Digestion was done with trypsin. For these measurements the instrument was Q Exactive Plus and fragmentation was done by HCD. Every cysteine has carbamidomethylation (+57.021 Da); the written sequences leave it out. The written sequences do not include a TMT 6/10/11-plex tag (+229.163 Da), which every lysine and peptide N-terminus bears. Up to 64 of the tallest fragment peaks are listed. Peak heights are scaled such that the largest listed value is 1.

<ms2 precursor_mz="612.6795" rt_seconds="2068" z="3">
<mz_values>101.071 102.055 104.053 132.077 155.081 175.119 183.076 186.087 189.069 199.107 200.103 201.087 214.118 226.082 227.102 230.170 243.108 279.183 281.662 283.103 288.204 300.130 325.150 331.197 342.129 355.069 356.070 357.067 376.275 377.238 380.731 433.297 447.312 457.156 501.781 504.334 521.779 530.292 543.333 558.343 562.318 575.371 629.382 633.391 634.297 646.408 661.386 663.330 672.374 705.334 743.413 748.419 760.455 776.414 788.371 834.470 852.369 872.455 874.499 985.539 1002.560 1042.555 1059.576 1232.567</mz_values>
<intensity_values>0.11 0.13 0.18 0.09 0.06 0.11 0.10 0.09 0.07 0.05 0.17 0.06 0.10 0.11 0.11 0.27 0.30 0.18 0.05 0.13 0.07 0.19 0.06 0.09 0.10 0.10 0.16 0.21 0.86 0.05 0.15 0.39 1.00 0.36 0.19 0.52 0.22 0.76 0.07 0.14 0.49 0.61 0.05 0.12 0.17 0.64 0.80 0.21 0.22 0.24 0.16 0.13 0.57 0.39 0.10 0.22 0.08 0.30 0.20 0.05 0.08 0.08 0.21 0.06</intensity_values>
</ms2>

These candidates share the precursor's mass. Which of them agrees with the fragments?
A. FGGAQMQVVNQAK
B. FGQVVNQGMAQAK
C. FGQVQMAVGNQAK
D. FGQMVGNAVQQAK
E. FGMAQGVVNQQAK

Choose B, FGQVVNQGMAQAK.

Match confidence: 99%
Identified fragments:
- 447.31: y(2)
- 376.28: y(1)
- 661.39: b(4)
- 646.41: y(4)
- 575.37: y(3)
- 760.46: b(5)
- 562.32: b(3)
- 243.11: internal-NQ
- 230.17: tag ion
- 834.47: y(6)
- 1059.58: b(8)
- 874.50: b(6)
- 300.13: internal-NQG
- 104.05: imm(M)
- 200.10: internal-AQ
- 558.34: y(3)-NH3
- 633.39: a(4)
- 101.07: imm(Q)
- 214.12: internal-VN
- 186.09: internal-GQ
- 1042.56: b(8)-NH3
- 1002.56: b(7)
- 189.07: internal-GM
- 377.24: b(1)
- 985.54: b(7)-NH3
- 629.38: y(4)-NH3
Looks chimeric with: ALEEAELM(ox)AGCEIR (3+), giving y(1) 175.12, y(2) 288.20, b(3) 543.33, y(5) 634.30, b(4) 672.37, y(6) 705.33, b(5) 743.41, y(7) 852.37, b(6) 872.46